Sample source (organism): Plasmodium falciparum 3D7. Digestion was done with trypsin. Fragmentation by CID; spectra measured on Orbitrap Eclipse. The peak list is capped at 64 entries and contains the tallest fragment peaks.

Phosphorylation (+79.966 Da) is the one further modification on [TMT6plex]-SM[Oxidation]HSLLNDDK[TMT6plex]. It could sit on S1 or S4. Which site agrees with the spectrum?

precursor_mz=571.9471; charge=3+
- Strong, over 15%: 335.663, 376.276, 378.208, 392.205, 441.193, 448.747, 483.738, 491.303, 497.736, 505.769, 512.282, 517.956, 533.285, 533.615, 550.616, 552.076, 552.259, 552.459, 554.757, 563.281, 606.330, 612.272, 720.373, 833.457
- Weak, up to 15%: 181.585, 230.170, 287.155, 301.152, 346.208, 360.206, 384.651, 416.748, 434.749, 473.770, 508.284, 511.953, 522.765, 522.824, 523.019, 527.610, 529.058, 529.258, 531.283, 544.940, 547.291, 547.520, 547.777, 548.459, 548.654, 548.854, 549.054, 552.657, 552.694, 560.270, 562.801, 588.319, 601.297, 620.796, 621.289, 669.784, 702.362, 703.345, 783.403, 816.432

Ion(s) b3++ at 301.152 and b3 at 601.297: match for S4, no match for S1. Assigned site S4: [TMT6plex]-SM[Oxidation]HS[Phospho]LLNDDK[TMT6plex].

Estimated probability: 0.85
Other candidates: [TMT6plex]-S[Phospho]M[Oxidation]HSLLNDDK[TMT6plex] 0.10
Ions assigned for the leading candidate:
y1	376.276
y2	491.303
y3	606.330
y4	720.373
y5	833.457
y6++	473.770
b3	601.297
b3++	301.152
b4++	384.651
b5++	441.193
b6++	497.736
b7++	554.757
b8++	612.272
b9++	669.784
y3-H2O	588.319
y4-H2O	702.362
y4-NH3	703.345
y5-NH3	816.432
y7-H3PO4++	508.284
b4-H3PO4++	335.663
b5-H3PO4	783.403
b5-H3PO4++	392.205
b6-H3PO4++	448.747
b7-H3PO4++	505.769
b8-H3PO4++	563.281
b9-H3PO4++	620.796
precursor-CH4SO+++	550.616
intact tag	230.170